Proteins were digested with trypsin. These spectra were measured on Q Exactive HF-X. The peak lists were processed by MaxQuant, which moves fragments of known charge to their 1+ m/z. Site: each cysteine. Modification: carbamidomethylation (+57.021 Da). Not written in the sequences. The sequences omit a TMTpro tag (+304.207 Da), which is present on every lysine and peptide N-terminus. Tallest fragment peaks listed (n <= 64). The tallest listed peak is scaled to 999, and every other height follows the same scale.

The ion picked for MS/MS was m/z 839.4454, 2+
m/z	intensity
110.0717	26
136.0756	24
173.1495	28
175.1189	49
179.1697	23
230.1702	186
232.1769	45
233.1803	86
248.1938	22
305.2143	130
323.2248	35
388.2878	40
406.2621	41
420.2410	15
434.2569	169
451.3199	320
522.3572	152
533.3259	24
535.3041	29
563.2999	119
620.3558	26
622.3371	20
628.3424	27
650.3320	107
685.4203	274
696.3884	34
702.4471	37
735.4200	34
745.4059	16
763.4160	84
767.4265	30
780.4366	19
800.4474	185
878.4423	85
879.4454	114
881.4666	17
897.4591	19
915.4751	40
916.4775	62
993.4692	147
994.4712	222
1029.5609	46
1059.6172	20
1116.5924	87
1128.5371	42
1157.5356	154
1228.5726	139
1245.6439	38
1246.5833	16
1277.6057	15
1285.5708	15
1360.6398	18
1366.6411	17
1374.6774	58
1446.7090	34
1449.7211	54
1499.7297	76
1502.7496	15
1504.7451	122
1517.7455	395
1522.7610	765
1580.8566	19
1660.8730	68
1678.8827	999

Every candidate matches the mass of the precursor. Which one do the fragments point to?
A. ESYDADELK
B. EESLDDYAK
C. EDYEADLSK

B.

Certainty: almost certain
Interpreted peaks:
- 136.0756: imm(Y)
- 305.2143: intact tag
- 406.2621: a1+
- 434.2569: b1+
- 451.3199: y1+
- 522.3572: y2+
- 535.3041: a2+
- 563.2999: b2+
- 622.3371: a3+
- 650.3320: b3+
- 685.4203: y3+
- 735.4200: a4+
- 745.4059: b4-H2O+
- 763.4160: b4+
- 800.4474: y4+
- 878.4423: b5+
- 897.4591: y5-H2O+
- 915.4751: y5+
- 993.4692: b6+